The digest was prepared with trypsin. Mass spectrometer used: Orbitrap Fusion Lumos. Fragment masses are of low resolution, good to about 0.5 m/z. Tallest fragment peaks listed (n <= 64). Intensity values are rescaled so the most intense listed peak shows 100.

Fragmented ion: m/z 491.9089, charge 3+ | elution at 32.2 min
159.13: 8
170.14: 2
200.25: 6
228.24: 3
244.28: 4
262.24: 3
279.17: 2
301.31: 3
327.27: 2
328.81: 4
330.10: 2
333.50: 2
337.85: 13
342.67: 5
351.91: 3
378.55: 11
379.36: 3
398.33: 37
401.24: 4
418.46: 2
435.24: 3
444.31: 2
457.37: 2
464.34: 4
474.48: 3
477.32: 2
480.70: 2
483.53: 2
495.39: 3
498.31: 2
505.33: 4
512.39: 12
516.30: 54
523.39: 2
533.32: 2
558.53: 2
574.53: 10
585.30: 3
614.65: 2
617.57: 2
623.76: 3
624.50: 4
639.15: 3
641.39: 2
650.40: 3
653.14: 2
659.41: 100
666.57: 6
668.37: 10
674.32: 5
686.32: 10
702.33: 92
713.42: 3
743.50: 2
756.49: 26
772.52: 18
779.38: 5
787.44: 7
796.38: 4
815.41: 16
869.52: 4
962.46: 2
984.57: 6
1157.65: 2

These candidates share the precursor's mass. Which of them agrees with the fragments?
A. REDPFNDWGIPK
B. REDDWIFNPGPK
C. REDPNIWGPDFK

Select B (REDDWIFNPGPK). Per candidate, the matched b and y ions number 4 for A, 13 for B and 4 for C.

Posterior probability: 99%
Annotation: immonium W at 159.13, y2 at 244.28, y3 at 301.31, b5 2+ at 351.91, y7-NH3 2+ at 378.55, y4 at 398.33, b3 at 401.24, y5-NH3 at 495.39, b4-H2O at 498.31, y5 at 512.39, b4 at 516.30, y11-H2O 2+ at 650.40, y6 or y11 2+ at 659.41, a5 at 674.32, b5 at 702.33, y7 at 772.52, b6 at 815.41, b7 at 962.46